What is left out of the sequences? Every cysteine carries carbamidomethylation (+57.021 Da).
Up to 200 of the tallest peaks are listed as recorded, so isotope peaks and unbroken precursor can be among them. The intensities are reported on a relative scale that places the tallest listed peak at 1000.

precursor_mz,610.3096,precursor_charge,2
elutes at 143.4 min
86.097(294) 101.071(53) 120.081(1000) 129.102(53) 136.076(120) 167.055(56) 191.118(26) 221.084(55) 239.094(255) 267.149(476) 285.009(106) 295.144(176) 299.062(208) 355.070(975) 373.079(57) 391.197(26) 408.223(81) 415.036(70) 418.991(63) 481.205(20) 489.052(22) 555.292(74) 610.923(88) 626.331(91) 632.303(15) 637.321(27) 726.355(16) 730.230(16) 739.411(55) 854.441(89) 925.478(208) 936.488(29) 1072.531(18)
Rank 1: FFADIAFNFK - 99%
PTMs: none | Molecular formula: C62H82N12O14 | Precursor error: -2.2 ppm | Intensity explained: 54% | Cleavages seen: 7 of 9 | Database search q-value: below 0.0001 | Residues whose order the peaks leave open: N8-K10
Ions assigned:
immonium L/I: 86.097
immonium F: 120.081
y1-H2O: 129.102
a2: 267.149
b2: 295.144
y3-NH3: 391.197
y3: 408.223
b4: 481.205
y4: 555.292
y5: 626.331
y6: 739.411
y7: 854.441
y8: 925.478
y9: 1072.531

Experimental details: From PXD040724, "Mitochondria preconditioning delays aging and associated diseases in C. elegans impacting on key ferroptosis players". Sample from Caenorhabditis elegans. Sample conditions: material: whole worms; extract: tryptic digest of worm lysate. Peptides were produced with trypsin as the protease. Note that the instrument was Q Exactive.